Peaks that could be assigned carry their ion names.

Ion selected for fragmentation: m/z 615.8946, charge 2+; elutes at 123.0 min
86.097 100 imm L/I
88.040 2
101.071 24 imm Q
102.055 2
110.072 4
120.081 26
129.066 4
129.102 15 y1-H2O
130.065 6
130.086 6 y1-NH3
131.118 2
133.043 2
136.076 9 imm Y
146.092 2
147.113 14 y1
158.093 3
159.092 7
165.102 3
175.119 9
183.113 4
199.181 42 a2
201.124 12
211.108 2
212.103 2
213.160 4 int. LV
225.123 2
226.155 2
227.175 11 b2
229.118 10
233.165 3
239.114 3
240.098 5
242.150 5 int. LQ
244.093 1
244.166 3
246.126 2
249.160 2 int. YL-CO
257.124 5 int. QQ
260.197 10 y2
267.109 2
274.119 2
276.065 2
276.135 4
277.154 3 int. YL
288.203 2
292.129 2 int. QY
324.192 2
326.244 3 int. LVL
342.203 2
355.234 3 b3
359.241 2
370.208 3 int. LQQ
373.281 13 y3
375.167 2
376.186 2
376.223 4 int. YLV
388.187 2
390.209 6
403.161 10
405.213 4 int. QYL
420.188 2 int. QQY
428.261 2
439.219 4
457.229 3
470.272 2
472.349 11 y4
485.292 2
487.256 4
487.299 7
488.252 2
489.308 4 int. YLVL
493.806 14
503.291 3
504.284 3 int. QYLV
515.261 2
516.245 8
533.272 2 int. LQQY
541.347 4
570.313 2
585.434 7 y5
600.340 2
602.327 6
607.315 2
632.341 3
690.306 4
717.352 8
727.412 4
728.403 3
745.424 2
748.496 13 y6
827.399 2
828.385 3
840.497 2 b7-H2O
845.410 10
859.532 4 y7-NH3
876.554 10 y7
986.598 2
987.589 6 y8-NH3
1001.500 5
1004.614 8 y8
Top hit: LLQQYLVLLK - very high, 99%
Mods: none
Chemical formula: C60H103N13O14
Mass error: -0.1 ppm
Protein: Peroxisomal membrane protein 2 (pxmp2, A0A8P4G534)
Residues: 17-26
Protein's organism: Dicentrarchus labrax

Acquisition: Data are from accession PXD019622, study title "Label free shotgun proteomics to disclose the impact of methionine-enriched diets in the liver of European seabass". The sample was prepared from Dicentrarchus labrax. Cleavage enzyme: trypsin. Measured on Q Exactive.